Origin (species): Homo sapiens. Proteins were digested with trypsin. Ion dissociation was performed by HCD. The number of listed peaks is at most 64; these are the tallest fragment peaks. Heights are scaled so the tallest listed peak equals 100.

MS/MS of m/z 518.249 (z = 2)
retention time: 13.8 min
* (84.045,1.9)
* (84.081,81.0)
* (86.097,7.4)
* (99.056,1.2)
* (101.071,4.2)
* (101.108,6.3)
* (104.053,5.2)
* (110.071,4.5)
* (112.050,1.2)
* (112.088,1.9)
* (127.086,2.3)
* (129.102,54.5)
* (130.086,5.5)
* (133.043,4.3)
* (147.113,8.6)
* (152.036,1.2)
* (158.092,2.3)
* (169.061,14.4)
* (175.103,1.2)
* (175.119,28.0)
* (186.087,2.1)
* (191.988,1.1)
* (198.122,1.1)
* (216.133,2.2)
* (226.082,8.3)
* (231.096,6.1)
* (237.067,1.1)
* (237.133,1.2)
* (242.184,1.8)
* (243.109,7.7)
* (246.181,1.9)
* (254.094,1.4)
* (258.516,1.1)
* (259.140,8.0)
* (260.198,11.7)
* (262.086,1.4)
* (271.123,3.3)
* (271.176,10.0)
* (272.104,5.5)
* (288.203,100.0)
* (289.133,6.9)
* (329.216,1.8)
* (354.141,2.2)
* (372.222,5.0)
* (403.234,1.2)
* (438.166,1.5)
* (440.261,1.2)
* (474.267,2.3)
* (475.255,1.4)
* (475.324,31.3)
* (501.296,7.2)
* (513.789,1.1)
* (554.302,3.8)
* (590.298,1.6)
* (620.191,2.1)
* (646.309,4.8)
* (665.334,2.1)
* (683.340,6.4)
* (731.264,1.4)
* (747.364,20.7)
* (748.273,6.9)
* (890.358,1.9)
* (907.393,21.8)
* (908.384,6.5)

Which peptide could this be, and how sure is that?
KC[Carbamidomethyl]TENDIR, probability 0.99

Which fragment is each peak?
288.20 (y2) | 84.08 (K-NH3 immonium) | 175.12 (y1) | 907.39 (y7) | 747.36 (y6) | 271.18 (y2-NH3) | 259.14 (y4²⁺) | 86.10 (L/I immonium) | 289.13 (b2) | 101.11 (a1) | 231.10 (internal TE) | 272.10 (b2-NH3) | 646.31 (y5) | 133.04 (C(cam) immonium) | 271.12 (b2-H2O) | 158.09 (y1-NH3) | 84.05 (E-H2O immonium) | 112.09 (R-NH3 immonium) | 262.09 (internal C[Carbamidomethyl]T) | 731.26 (b6-NH3) | 403.23 (y3)

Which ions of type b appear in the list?
b2.

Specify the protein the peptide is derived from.
CUGBP Elav-like family member 1 (CELF1, Q92879), residues 118 to 125.

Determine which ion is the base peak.
m/z 288.203 corresponds to y2, i.e. the last 2 residues (IR), charge 1+.